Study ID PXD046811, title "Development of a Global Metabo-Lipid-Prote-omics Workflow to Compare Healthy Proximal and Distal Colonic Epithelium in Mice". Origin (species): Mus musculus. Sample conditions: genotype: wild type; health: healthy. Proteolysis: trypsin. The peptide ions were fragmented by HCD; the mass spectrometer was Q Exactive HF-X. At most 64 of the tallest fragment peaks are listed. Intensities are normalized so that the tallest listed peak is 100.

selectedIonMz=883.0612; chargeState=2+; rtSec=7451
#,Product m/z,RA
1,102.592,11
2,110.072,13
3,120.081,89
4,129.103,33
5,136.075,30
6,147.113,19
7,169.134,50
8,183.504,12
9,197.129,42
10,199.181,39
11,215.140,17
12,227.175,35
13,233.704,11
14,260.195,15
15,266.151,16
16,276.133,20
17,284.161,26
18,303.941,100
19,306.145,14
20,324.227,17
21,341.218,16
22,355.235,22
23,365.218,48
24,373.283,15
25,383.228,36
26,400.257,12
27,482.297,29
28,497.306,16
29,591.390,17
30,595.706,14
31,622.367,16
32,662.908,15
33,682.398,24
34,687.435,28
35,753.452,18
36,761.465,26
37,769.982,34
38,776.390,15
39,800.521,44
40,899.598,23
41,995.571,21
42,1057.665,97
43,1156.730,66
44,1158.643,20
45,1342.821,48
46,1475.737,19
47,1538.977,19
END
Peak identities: y1-H2O = 129.10, y1 = 147.11, internal-PV-CO = 169.13, internal-PV = 197.13, a2 = 199.18, b2 = 227.18, y2 = 260.20, internal-PVS-H2O = 266.15, internal-PVS = 284.16, b3 = 324.23, y3 = 373.28, internal-PVSV = 383.23, internal-PVSVV = 482.30, b6-H2O = 591.39, y14-H2O++ = 662.91, y7 = 687.44, y16-NH3++ = 761.47, y16++ = 769.98, y8 = 800.52, y9 = 899.60, y11 = 1057.67, y12 = 1156.73, y14 = 1342.82, y16 = 1538.98
Match: LLPVSVVGTVIGGTVLLK 99%
Formula: C83H149N19O22; Calculated mass: 1764.1125 Da; Precursor mass error: -2.6 ppm; Explained intensity: 58%; Backbone bonds with an ion: 11 of 17; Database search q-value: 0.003; Species: Mus musculus; Peptide ends: one end was not made by the enzyme; Order not fixed by the main ion series: S5-V6, G8-T9, G12-V15